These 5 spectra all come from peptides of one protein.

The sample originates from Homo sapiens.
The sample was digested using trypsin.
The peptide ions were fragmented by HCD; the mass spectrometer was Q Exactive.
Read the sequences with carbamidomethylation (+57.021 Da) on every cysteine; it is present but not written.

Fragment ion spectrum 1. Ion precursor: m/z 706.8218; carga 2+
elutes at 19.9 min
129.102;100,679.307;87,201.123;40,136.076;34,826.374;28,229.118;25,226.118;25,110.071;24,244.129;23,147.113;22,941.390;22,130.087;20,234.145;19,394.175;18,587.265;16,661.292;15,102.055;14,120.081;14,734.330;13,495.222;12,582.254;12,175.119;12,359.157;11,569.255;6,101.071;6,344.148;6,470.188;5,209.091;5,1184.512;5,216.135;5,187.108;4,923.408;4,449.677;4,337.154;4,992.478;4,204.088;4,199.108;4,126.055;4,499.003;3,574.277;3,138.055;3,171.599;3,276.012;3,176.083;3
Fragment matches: 147.113 -> y1, 234.145 -> y2, 394.175 -> y3, 495.222 -> y4, 582.254 -> y5, 679.307 -> y6, 826.374 -> y7, 941.390 -> y8, 1184.512 -> y10, 229.118 -> b2, 344.148 -> b3, 587.265 -> b5, 734.330 -> b6, 129.102 -> y1-H2O, 130.087 -> y1-NH3, 216.135 -> y2-H2O, 661.292 -> y6-H2O, 569.255 -> b5-H2O, 359.157 -> b6-NH3(2+), 201.123 -> a2, 244.129 -> int DK, 102.055 -> imm. E, 120.081 -> imm. F
Plausible peptides:
#1 VEDKDFPSTCSK: 99%

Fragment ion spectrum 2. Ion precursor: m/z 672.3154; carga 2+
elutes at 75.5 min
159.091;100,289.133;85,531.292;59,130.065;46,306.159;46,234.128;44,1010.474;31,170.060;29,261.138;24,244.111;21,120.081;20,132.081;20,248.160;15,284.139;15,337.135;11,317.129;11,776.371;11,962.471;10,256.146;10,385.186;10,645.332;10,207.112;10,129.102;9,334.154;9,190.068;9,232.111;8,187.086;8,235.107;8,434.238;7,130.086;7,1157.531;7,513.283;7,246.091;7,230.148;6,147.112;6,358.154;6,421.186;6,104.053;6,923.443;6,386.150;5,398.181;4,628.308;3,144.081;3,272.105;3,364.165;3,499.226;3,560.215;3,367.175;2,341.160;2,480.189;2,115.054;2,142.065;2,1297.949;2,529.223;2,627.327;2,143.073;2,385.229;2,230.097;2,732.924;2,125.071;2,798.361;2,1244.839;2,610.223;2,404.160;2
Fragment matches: 147.112 -> y1, 248.160 -> y2, 434.238 -> y3, 531.292 -> y4, 645.332 -> y5, 776.371 -> y6, 923.443 -> y7, 1010.474 -> y8, 1157.531 -> y9, 334.154 -> b2, 421.186 -> b3, 129.102 -> y1-H2O, 130.086 -> y1-NH3, 230.148 -> y2-H2O, 513.283 -> y4-H2O, 627.327 -> y5-H2O, 628.308 -> y5-NH3, 306.159 -> a2, 207.112 -> int FS-CO, 235.107 -> int FS, 246.091 -> int MN, 256.146 -> int PW-CO, 284.139 -> int PW, 367.175 -> int PWT-H2O, 385.186 -> int PWT, 398.181 -> int NPW, 480.189 -> int SFMN, 499.226 -> int NPWT, 529.223 -> int MNPW, 104.053 -> imm. M, 120.081 -> imm. F, 159.091 -> imm. W
Plausible peptides:
#1 WFSFMNPWTK: 99%

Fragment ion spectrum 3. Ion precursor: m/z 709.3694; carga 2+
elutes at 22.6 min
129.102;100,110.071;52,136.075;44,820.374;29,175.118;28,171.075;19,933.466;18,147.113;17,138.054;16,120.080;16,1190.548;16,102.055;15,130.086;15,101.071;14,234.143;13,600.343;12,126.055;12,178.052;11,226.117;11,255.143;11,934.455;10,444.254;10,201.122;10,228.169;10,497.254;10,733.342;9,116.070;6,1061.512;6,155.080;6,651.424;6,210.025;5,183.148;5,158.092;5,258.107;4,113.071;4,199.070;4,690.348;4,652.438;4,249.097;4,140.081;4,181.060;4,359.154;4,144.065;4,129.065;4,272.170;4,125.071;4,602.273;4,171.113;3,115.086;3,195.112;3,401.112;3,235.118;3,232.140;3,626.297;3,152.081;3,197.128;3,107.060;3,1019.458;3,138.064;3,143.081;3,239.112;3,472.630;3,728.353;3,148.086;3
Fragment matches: 175.118 -> y1, 272.170 -> y2, 444.254 -> y4, 733.342 -> y7, 820.374 -> y8, 1061.512 -> y10, 1190.548 -> y11, 228.169 -> b2, 158.092 -> y1-NH3, 255.143 -> y2-NH3, 101.071 -> imm. Q, 102.055 -> imm. E
Plausible peptides:
#1 VKEQLSSSDTAPR: 98%

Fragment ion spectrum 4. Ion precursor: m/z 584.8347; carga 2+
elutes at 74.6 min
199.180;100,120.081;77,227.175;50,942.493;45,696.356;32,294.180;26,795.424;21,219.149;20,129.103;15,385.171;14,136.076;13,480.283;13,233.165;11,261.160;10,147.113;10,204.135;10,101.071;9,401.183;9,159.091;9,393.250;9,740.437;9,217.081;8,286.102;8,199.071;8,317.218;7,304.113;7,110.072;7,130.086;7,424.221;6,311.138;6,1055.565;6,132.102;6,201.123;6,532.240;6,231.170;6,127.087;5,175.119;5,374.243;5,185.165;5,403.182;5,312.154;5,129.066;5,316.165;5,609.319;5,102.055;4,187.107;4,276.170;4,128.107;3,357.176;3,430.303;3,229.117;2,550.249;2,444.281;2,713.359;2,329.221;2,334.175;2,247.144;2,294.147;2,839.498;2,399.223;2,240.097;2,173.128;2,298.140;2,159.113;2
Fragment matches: 147.113 -> y1, 294.180 -> y2, 393.250 -> y3, 480.283 -> y4, 609.319 -> y5, 696.356 -> y6, 795.424 -> y7, 942.493 -> y8, 227.175 -> b2, 374.243 -> b3, 129.103 -> y1-H2O, 130.086 -> y1-NH3, 276.170 -> y2-H2O, 199.180 -> a2, 159.113 -> int VS-CO, 187.107 -> int VS, 199.071 -> int SE-H2O, 217.081 -> int SE, 219.149 -> int FV-CO, 233.165 -> int LF-CO, 247.144 -> int FV, 261.160 -> int LF, 286.102 -> int SES-H2O, 304.113 -> int SES, 316.165 -> int FVS-H2O, 334.175 -> int FVS, 403.182 -> int VSES, 102.055 -> imm. E, 120.081 -> imm. F
Plausible peptides:
#1 ILFVSESVFK: 99%

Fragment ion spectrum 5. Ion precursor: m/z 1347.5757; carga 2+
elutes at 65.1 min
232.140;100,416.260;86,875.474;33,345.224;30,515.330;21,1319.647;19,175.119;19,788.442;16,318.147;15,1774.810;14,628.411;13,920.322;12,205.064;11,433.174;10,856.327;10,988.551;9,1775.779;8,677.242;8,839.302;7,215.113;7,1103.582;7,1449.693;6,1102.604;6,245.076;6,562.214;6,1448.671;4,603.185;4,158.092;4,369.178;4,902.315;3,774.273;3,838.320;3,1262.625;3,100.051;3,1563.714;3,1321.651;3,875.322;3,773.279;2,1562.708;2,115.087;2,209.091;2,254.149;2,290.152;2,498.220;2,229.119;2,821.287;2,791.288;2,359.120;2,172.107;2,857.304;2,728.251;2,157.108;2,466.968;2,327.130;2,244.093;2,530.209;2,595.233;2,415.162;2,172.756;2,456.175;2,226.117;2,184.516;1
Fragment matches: 175.119 -> y1, 232.140 -> y2, 345.224 -> y3, 416.260 -> y4, 515.330 -> y5, 628.411 -> y6, 788.442 -> y7, 875.474 -> y8, 988.551 -> y9, 1102.604 -> y10, 1262.625 -> y11, 1319.647 -> y12, 1448.671 -> y13, 1774.810 -> y16, 205.064 -> b2, 318.147 -> b3, 433.174 -> b4, 562.214 -> b5, 677.242 -> b6, 791.288 -> b7, 920.322 -> b8, 157.108 -> y1-H2O, 158.092 -> y1-NH3, 215.113 -> y2-NH3, 254.149 -> b3-CH4SO, 369.178 -> b4-CH4SO, 415.162 -> b4-H2O, 498.220 -> b5-CH4SO, 773.279 -> b7-H2O, 856.327 -> b8-CH4SO, 902.315 -> b8-H2O, 290.152 -> a3, 229.119 -> int LD, 244.093 -> int NE, 245.076 -> int DE, 327.130 -> int PDN, 359.120 -> int EDN
Plausible peptides:
#1 M(ox)GLDEDNEPDNEGCNLSCLVAIGR: 99%

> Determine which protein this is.
Basic helix-loop-helix ARNT-like protein 1 (BMAL1, O00327).

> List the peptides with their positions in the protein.
ILFVSESVFK (169-178), VKEQLSSSDTAPR (204-216), VEDKDFPSTCSK (260-271), MGLDEDNEPDNEGCNLSCLVAIGR (296-319), WFSFMNPWTK (420-429).

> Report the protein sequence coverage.
69 of 626 amino acid residues (11%).